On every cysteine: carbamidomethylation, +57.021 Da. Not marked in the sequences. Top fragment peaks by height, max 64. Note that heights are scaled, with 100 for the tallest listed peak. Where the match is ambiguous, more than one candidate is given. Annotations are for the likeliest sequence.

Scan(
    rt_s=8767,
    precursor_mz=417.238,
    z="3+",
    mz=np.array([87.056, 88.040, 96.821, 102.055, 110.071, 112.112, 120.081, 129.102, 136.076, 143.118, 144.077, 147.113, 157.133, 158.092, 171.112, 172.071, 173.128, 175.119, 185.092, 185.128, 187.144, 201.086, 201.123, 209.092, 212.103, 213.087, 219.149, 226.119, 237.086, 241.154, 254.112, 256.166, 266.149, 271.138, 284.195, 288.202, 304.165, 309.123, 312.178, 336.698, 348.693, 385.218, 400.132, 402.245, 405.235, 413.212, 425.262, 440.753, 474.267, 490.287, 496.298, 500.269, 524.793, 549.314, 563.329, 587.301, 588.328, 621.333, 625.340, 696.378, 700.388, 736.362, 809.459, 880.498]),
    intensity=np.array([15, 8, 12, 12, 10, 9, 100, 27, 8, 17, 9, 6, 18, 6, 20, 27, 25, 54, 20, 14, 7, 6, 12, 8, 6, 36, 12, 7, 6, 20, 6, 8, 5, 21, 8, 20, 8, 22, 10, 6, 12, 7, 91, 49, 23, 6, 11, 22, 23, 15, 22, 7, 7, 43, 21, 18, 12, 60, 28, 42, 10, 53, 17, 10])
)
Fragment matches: 175.119: y1 +R | 312.178: y2 +H | 425.262: y3 +L | 496.298: y4 +A | 625.340: y5 +E | 696.378: y6 +A | 348.693: y6++ | 809.459: y7 +L | 405.235: y7++ | 880.498: y8 +A | 440.753: y8++ | 490.287: y9++ +V | 172.071: b2 +NG | 271.138: b3 +V | 158.092: y1-NH3 | 254.112: b3-NH3 | 87.056: a1 | 144.077: a2 | 256.166: int GVV | 284.195: int VAL | 102.055: imm E | 110.071: imm H
Top candidate: NGVVALAEALHR
Probability correct: 99%
Could also be: -
Modified residues: none
Chemical formula: C54H92N18O16
Explained intensity: 31%
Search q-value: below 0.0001
Order taken from the database: N1-G2

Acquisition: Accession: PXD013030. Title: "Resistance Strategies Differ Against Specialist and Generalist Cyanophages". The sample: organism: Synechococcus; treatment: cyanophage infection. Digestion was done with trypsin. Fragment spectra were generated by HCD and measured on Q Exactive.